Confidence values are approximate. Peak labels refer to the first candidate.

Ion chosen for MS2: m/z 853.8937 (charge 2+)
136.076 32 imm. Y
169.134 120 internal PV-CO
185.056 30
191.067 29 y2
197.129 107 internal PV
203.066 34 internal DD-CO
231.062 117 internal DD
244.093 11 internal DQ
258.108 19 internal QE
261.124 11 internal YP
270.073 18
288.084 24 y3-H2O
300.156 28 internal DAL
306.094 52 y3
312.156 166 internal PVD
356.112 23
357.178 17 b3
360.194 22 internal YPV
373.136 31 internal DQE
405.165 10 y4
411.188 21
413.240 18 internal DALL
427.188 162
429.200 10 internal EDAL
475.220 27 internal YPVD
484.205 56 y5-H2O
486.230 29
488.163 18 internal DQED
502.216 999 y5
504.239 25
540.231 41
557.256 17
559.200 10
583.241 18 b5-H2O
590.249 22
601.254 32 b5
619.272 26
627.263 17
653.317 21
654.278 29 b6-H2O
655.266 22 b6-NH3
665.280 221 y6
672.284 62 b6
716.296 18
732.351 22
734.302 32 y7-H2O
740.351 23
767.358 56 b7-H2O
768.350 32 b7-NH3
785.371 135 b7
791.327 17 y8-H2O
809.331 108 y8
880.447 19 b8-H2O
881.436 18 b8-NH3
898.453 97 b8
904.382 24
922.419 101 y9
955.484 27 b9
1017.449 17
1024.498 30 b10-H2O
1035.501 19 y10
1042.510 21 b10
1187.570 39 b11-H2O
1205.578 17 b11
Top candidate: LDQEDALLGSYPVDDG
Confidence: 99%
Mods: none; Calculated mass: 1705.7683 Da; Matched intensity: 85%; From protein: Tubulin-folding cofactor B (TBCB, Q99426); Location: 67-82; Neutral mass: 1705.773 Da; Order not fixed by the main ion series: L1-Q3, E4-D5, D15-G16

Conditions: Species of origin: Homo sapiens. Dissociation method: HCD.